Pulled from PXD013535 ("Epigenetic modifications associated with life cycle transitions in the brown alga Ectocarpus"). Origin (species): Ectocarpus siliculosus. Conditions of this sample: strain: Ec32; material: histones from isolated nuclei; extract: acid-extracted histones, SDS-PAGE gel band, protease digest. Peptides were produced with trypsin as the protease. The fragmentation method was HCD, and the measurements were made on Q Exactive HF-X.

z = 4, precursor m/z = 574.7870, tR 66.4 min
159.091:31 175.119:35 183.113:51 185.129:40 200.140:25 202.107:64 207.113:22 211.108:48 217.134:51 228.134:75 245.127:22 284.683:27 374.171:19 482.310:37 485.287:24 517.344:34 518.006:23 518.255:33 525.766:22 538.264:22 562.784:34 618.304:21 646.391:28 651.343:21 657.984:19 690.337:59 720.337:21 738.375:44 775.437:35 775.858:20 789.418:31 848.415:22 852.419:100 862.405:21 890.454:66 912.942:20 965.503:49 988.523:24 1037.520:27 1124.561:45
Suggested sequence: INPFEKQWESFDEETKLR
Confidence: 99%
Competing matches: none found
Modifications: none
Mass error: +0.8 ppm
Bonds covered: 12 of 17
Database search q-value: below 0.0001
Neutral mass: 2295.119 Da
Fragment annotation:
159.091: W immonium
175.119: y1+
200.140: a2+
211.108: b2-NH3+
217.134: internal PF-CO
228.134: b2+
245.127: internal PF
374.171: internal PFE
517.344: y4+
518.006: y16++++
518.255: y16++++ isotope
562.784: y9++
618.304: y10-H2O++
646.391: y5+
657.984: y15+++
690.337: y16+++
720.337: y11++
775.437: y6+
775.858: y12-NH3++
848.415: y13++
890.454: y7+
912.942: y14++
1037.520: y8+
1124.561: y9+
Further peaks fit a co-eluting peptide: ALINSLDFTR, charge 2, m/z 575.32; its peaks: b2+ 185.129, y4+ 538.264, y5+ 651.343, y6+ 738.375, y7+ 852.419, y8+ 965.503